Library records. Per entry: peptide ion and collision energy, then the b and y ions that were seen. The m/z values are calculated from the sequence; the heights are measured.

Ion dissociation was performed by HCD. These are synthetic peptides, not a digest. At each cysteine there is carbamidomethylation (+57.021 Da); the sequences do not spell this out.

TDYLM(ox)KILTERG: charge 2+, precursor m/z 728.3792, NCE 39
217.082 [739] b2,
232.140 [307] y2,
361.183 [115] y3,
380.145 [745] b3,
408.751 [75] y7^2+,
462.231 [396] y4,
482.268 [91] y8^2+,
493.229 [98] b4,
538.810 [26] y9^2+,
575.315 [916] y5,
640.265 [27] b5,
688.399 [999] y6,
816.494 [870] y7,
963.529 [112] y8,
1076.613 [56] y9

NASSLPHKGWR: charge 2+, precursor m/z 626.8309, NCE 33
175.119 [78] y1,
186.087 [283] b2,
273.119 [46] b3,
342.190 [46] y5^2+,
360.151 [63] b4,
361.198 [21] y2,
390.717 [211] y6^2+,
418.220 [163] y3,
418.225 [163] b8^2+,
447.259 [41] y7^2+,
473.235 [29] b5,
490.775 [57] y8^2+,
534.291 [187] y9^2+,
546.315 [84] y4,
569.809 [96] y10^2+,
683.374 [84] y5,
707.347 [10] b7,
780.426 [999] y6,
835.442 [29] b8,
893.510 [94] y7,
980.542 [161] y8,
1067.574 [227] y9,
1078.543 [22] b10,
1138.612 [8] y10

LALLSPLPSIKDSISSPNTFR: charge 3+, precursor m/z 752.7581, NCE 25
175.119 [22] y1,
185.128 [483] b2,
298.213 [753] b3,
317.669 [37] y5^2+,
322.187 [5] y2,
361.185 [14] y6^2+,
404.701 [8] y7^2+,
411.297 [174] b4,
498.329 [169] b5,
504.759 [5] y9^2+,
537.278 [6] y4,
595.381 [27] b6,
624.882 [8] b12^2+,
626.320 [32] y11^2+,
634.331 [105] y5,
668.398 [43] b13^2+,
682.862 [7] y12^2+,
708.465 [31] b7,
721.363 [74] y6,
724.940 [8] b14^2+,
768.456 [8] b15^2+,
774.904 [335] y14^2+,
808.395 [214] y7,
831.446 [36] y15^2+,
879.973 [979] y16^2+,
921.479 [25] y8,
923.489 [999] y17^2+,
980.031 [383] y18^2+,
1008.511 [28] y9,
1036.573 [197] y19^2+,
1072.092 [64] y20^2+,
1123.538 [30] y10,
1251.633 [14] y11,
1335.788 [9] b13,
1448.872 [6] b14,
1548.802 [14] y14

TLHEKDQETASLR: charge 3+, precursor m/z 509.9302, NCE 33
175.119 [443] y1,
215.139 [235] b2,
375.235 [202] y3,
446.272 [299] y4,
460.228 [104] y8^2+,
547.320 [441] y5,
588.796 [200] y10^2+,
657.326 [999] y11^2+,
676.362 [280] y6,
804.421 [125] y7,
919.448 [137] y8,
1047.543 [124] y9

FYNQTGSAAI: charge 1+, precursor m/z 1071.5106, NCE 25
311.139 [403] b2,
425.182 [357] b3,
519.277 [524] y6,
553.241 [609] b4,
647.336 [370] y7,
654.288 [931] b5,
761.379 [415] y8,
798.342 [315] b7,
869.379 [999] b8,
940.416 [889] b9

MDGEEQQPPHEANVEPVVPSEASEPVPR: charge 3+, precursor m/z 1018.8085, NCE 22
175.119 [6] y1,
186.124 [4] y3^2+,
247.075 [22] b2,
272.172 [51] y2,
304.096 [11] b3,
371.240 [4] y3,
433.139 [40] b4,
468.293 [101] y4,
534.770 [484] y10^2+,
562.181 [43] b5,
584.304 [133] y11^2+,
597.336 [21] y5,
675.275 [10] b12^2+,
682.364 [504] y13^2+,
684.367 [49] y6,
690.240 [61] b6,
732.296 [55] b13^2+,
746.886 [45] y14^2+,
755.405 [62] y7,
781.831 [119] b14^2+,
818.299 [271] b7,
846.352 [393] b15^2+,
884.447 [21] y8,
894.878 [57] b16^2+,
915.351 [9] b8,
944.413 [171] b17^2+,
971.479 [61] y9,
993.947 [310] b18^2+,
1042.473 [11] b19^2+,
1068.532 [999] y10,
1070.537 [213] y20^2+,
1119.063 [176] y21^2+,
1150.510 [9] b21^2+,
1167.600 [103] y11,
1183.093 [9] y22^2+,
1247.122 [7] y23^2+,
1266.669 [26] y12,
1278.505 [10] b11,
1294.066 [6] b24^2+,
1311.643 [9] y24^2+,
1349.543 [15] b12,
1363.722 [257] y13,
1463.586 [11] b13,
1492.764 [32] y14,
1562.654 [33] b14,
1691.697 [107] b15,
1887.818 [6] b17,
1986.886 [18] b18